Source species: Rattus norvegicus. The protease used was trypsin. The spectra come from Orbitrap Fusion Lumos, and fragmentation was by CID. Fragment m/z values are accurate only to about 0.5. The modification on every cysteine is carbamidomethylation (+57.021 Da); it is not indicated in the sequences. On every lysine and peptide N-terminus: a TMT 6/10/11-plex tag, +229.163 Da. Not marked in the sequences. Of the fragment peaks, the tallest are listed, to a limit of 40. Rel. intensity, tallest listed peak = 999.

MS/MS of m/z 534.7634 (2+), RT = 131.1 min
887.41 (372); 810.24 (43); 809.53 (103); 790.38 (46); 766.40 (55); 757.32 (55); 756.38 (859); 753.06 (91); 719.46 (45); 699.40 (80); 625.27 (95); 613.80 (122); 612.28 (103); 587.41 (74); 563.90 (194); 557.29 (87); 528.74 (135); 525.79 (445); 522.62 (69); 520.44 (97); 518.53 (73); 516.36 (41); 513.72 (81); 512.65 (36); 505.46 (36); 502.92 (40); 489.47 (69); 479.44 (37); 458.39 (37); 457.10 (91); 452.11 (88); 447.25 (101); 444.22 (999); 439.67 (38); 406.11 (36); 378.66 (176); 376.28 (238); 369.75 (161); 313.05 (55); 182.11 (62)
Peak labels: 182.11 [y1] | 313.05 [y2] | 457.10 [y4] | 625.27 [y6] | 444.22 [b2] | 612.28 [b4] | 699.40 [b5] | 756.38 [b6] | 887.41 [b7] | 525.79 [precursor-H2O^2] | 757.32 [b6 13C]
Top hit: DVPASGMY - confident, 98%
Molecular formula: C44[13C]4H74N9[15N]O15S | Mass error: -3.5 ppm | Intensity explained: 57% | Bonds covered: 5 of 7 | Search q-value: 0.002 | Order not shown by the fragments: D1-V2, P3-A4